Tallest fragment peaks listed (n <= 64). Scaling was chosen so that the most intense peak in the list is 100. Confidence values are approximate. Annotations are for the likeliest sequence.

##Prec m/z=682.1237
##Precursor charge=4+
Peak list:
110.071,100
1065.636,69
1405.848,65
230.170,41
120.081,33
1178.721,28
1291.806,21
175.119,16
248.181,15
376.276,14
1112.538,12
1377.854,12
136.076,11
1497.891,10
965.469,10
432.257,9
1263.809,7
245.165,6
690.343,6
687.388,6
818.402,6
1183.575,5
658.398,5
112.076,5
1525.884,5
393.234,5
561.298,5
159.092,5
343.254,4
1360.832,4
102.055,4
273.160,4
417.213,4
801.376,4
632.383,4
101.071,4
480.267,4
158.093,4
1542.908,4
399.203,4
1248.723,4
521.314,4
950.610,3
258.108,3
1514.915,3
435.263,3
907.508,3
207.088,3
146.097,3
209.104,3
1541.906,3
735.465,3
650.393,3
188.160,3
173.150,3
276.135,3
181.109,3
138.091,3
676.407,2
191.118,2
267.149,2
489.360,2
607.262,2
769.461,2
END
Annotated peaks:
175.119: y1
432.257: y4
561.298: y5
690.343: y6
818.402: y7
965.469: y8
1112.538: y9
1183.575: y10
393.234: b1
480.267: b2
950.610: b4
1065.636: b5
1178.721: b6
1291.806: b7
1405.848: b8
1542.908: b9
158.093: y1-NH3
801.376: y7-NH3
1525.884: b9-NH3
1263.809: a7
1377.854: a8
1514.915: a9
181.109: int. HA-CO
209.104: int. HA
258.108: int. QE
276.135: int. FQ
101.071: immonium Q
102.055: immonium E
110.071: immonium H
120.081: immonium F
136.076: immonium Y
230.170: cleaved tag
Putative IDs:
#1 [+229.1629]-YSIK[+229.1629]DLLNHAFFQEETGVR, probability 99%
PTMs: a TMT 6/10/11-plex tag on the N-terminus and a TMT 6/10/11-plex tag on K4
Chemical formula: C119[13C]8H195N29[15N]2O35
Error: +0.6 ppm
Bond coverage: 15 of 18
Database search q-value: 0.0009
Species: Homo sapiens
Neutral mass: 2724.466 Da
Residues whose order the peaks leave open: I3-K4, T16-V18

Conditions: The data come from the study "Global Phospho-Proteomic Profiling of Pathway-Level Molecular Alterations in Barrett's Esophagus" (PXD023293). Biological source: Homo sapiens. Experimental condition: material: esophageal biopsy; multiplexed: Barrett's esophagus, paired adjacent normal and non-Barrett's control biopsies. Digested with trypsin. MS/MS acquired on Q Exactive HF-X. Fragments with a clear isotope pattern were recalculated as singly charged ions.